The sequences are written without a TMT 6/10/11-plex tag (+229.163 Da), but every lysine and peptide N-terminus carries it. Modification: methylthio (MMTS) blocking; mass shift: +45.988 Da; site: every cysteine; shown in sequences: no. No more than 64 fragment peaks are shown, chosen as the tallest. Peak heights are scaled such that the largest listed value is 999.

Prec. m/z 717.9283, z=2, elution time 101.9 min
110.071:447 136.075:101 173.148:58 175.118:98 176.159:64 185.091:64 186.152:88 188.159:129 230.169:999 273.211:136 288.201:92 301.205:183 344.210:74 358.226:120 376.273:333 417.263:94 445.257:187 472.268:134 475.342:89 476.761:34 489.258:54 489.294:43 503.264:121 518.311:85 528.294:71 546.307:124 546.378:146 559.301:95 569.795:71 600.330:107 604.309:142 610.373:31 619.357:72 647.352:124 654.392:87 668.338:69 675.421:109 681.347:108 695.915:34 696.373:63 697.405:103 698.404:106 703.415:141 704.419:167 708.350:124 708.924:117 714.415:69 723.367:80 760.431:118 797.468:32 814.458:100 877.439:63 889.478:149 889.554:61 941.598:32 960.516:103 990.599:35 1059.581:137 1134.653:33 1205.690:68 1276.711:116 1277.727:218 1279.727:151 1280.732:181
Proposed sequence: AGSTTIEAVK
Posterior probability: 0.99
Modifications: only the fixed ones
Molecular formula: C57[13C]8H113N13[15N]2O20
Matched intensity: 47%
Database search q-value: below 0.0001
Neutral mass: 1433.842 Da
Order taken from the database: none
Fragment annotation: 230.169 cleaved tag | 273.211 a1 | 301.205 b1 | 358.226 b2 | 376.273 y1 | 417.263 a3 | 445.257 b3 | 475.342 y2 | 518.311 a4 | 528.294 b4-H2O | 546.307 b4 | 546.378 y3 | 619.357 a5 | 647.352 b5 | 675.421 y4 | 708.924 prec-H2O^2 | 760.431 b6 | 889.478 b7 | 889.554 y6 | 960.516 b8 | 990.599 y7 | 1059.581 b9 | 1134.653 y9

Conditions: The study's record names Mus musculus and Rattus norvegicus. For digestion, trypsin was used. Acquisition instrument: Q Exactive HF.